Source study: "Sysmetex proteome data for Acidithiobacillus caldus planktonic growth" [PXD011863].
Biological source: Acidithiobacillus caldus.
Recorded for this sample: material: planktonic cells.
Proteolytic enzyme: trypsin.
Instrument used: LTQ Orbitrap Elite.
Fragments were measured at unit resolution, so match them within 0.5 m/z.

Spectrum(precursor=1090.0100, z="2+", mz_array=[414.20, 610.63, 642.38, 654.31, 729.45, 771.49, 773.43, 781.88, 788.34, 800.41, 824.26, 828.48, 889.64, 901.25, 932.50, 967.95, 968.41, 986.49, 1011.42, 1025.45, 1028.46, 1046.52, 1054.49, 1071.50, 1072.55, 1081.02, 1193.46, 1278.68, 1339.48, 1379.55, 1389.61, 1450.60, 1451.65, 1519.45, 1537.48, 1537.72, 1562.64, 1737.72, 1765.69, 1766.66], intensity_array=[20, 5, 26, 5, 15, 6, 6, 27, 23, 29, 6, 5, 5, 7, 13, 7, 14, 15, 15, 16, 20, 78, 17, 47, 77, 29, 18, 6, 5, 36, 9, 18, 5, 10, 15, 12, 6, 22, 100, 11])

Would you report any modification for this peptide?
Modifications to report: none.

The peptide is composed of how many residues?
Peptide length = 20 residues.

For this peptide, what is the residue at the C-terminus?
K (lysine).

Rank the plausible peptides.
IMAGEDRQYEGEASPMPGLK
Reliability: 99%

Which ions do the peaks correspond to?
1765.69: b16 | 1046.52: b9-H2O | 1379.55: b12 | 800.41: y8 | 1081.02: parent-H2O^2 | 781.88: y14^2 | 642.38: y6 | 1737.72: a16 | 414.20: y4 | 1193.46: b10 | 1450.60: b13 | 986.49: y10 | 729.45: y7 | 932.50: y17^2 | 1537.72: b14 | 1766.66: b16+i | 1389.61: y13-NH3 | 967.95: y18^2 | 901.25: b8 | 773.43: b7 | 1562.64: y14 | 1278.68: y12 | 1451.65: b13+i

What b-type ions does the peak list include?
b7, b8, b10, b12, b13, b14 and b16.

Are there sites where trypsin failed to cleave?
1 skipped, after R7.